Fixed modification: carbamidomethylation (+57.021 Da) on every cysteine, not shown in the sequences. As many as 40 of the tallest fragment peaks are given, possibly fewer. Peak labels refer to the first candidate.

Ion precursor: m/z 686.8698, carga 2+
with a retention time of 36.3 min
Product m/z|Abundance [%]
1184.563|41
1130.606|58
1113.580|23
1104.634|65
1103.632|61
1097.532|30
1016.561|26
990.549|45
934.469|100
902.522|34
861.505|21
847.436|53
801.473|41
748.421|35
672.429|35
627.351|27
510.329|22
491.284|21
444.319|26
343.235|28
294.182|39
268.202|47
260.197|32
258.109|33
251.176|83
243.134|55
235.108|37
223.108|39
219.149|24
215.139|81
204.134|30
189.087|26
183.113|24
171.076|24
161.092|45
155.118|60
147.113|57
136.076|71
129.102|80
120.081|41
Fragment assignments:
y1 +K: 147.113
y2 +L: 260.197
y4 +AL: 444.319
y6 +ID: 672.429
y7 +E: 801.473
y8 +T: 902.522
y9 +N: 1016.561
y10 +N: 1130.606
b2 +IE: 243.134
y1-H2O: 129.102
y10-NH3: 1113.580
a2: 215.139
Candidates, best first:
  IENNTEIDALLK (very strong)
PTMs: none | Elemental formula: C59H101N15O22 | Calculated monoisotopic mass: 1371.7246 Da | Precursor error: +0.4 ppm | Share of listed intensity explained: 32% | Bond coverage: 8 of 11 | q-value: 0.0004 | Protein: Glycine cleavage system H protein (gcvH, A5FBH1) | Location: 105-116 | Measured neutral mass: 1371.725 Da | Order not shown by the fragments: I1-E2, I7-D8, A9-L10
Another precursor seems to contribute: TSSYSGYSFVFK (2+, m/z 686.82): b2 189.087, y2 294.182, y5 627.351, y7 847.436, y8 934.469, y9 1097.532, y10 1184.563

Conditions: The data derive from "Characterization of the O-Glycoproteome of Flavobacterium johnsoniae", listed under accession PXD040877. Species sampled: Flavobacterium johnsoniae UW101. Cleaved with trypsin. Spectra from Orbitrap Fusion Lumos.